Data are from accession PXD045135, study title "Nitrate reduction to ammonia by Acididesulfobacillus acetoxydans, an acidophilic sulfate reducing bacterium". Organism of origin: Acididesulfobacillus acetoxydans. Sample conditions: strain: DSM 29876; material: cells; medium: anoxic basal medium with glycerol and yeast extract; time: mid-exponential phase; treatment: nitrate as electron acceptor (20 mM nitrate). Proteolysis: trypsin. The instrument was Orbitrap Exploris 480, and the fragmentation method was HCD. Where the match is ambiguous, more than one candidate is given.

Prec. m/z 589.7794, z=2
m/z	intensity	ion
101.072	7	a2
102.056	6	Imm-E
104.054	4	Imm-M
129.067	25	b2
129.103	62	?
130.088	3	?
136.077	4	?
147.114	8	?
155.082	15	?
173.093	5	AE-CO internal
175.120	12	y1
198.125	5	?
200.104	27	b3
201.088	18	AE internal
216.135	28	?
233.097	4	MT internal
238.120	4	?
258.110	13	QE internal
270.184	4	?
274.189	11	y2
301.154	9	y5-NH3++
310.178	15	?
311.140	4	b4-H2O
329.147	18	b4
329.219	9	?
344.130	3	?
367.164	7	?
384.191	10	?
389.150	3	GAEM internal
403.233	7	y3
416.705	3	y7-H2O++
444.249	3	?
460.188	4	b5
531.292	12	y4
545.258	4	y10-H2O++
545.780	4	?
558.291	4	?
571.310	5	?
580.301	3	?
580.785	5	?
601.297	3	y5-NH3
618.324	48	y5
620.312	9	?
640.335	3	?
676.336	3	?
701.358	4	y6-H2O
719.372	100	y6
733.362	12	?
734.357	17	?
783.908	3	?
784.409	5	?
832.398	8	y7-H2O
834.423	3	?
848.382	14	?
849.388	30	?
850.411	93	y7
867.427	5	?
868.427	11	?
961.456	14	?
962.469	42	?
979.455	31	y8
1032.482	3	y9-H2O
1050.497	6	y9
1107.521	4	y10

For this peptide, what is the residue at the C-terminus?
R, that is, arginine.

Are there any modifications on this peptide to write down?
No, none.

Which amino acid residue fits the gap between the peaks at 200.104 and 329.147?
The residue mass of glutamate (E) is 129.043, which matches the gap of 129.043.

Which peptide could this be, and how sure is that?
AGAEMTSQEVR
Chance of being right: 99%
Competing matches: none close
Probably co-isolated: SKIDGGPPDYK/2 at m/z 588.80, with 147.114 [y1] | 216.135 [b2] | 310.178 [y2] | 329.219 [b3] | 444.249 [b4] | 558.291 [b6] | 676.336 [y6] | 848.382 [y8] | 867.427 [b9]